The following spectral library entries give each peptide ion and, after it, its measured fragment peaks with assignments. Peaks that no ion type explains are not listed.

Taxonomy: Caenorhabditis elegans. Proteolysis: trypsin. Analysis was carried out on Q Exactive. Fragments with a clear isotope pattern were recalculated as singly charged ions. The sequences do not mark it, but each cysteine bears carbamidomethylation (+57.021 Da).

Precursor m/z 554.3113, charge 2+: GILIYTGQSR
143.118	634	a2
171.113	524	b2
175.119	73	y1
199.180	201	int IL-CO
227.175	58	int IL
284.197	502	b3
447.229	51	y4
548.283	266	y5
711.342	999	y6
824.424	324	y7
937.510	180	y8
Estimated confidence: confident

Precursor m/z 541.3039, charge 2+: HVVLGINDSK
147.113	94	y1
209.140	999	a2
234.145	294	y2
237.135	679	b2
318.192	268	b3-H2O
336.205	160	b3
463.214	167	y4
633.320	248	y6
746.404	242	y7
845.472	781	y8
944.540	191	y9
1081.600	395	parent
Estimated confidence: confident